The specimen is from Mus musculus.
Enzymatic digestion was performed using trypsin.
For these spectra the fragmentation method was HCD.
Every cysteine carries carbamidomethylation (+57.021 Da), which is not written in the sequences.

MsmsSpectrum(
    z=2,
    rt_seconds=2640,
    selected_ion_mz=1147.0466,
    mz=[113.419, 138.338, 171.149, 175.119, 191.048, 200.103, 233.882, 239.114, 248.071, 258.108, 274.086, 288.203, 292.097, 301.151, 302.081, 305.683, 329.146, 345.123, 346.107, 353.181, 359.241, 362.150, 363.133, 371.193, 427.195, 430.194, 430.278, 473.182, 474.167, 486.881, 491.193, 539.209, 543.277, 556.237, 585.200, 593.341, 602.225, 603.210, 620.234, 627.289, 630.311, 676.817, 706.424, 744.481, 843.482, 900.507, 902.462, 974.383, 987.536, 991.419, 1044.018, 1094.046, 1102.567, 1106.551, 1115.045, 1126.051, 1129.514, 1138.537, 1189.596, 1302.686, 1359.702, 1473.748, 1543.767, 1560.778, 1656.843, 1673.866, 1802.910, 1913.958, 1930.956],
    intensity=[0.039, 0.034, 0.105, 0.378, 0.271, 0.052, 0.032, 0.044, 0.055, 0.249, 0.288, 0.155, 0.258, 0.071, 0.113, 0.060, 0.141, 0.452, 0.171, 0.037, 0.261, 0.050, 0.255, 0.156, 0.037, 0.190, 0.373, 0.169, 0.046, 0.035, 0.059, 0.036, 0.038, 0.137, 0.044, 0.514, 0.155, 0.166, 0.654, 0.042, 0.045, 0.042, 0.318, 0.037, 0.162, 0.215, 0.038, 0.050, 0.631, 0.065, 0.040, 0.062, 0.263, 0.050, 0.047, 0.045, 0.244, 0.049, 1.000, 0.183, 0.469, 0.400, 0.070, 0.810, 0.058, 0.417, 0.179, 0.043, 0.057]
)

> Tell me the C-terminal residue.
Arginine, written R.

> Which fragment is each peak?
mz,ion
175.119,y1
288.203,y2
359.241,y3
430.278,y4
593.341,y5
706.424,y6
843.482,y7
900.507,y8
987.536,y9
1102.567,y10
1189.596,y11
1302.686,y12
1359.702,y13
1473.748,y14
1560.778,y15
1673.866,y16
1802.910,y17
1930.956,y18
191.048,b1
292.097,b2
363.133,b3
491.193,b4
620.234,b5
991.419,b9
543.277,y10-NH3++
1656.843,y16-NH3
274.086,b2-H2O
345.123,b3-H2O
427.195,b4-CH4SO
473.182,b4-H2O
474.167,b4-NH3
556.237,b5-CH4SO
602.225,b5-H2O
603.210,b5-NH3
974.383,b9-NH3
1115.045,prec-CH4SO++
1138.537,prec-NH3++
200.103,int(AQ)
258.108,int(QE)
301.151,int(TAQ)
329.146,int(AQE)
353.181,int(QEL-H2O)
371.193,int(QEL)
430.194,int(TAQE)

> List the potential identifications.
- [Carbamyl]-M[Oxidation]TAQELSNGISDSGHLYAALR (fairly high, 85%)